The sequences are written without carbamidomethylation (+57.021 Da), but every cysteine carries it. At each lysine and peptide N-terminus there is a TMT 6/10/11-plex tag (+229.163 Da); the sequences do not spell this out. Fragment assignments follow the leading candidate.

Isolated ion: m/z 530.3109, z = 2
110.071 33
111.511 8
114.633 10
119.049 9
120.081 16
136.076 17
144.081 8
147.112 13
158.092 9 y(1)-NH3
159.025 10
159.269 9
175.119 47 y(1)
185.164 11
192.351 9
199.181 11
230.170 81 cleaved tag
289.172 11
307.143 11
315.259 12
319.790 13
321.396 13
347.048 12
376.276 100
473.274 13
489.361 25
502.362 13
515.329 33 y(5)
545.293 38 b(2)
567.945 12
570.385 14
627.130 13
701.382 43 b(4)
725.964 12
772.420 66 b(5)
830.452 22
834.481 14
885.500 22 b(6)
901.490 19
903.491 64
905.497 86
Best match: WEVGALR (80%)
Measured neutral mass: 1058.607 Da

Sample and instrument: Biological source: Felis catus. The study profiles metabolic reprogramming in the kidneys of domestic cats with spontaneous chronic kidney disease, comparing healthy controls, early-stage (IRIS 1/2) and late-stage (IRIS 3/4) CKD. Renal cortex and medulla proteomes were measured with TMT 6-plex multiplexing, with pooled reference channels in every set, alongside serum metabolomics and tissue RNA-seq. Sample details: material: kidney medulla. Proteins were subjected to digestion with trypsin. Spectrometer: Orbitrap Fusion Lumos.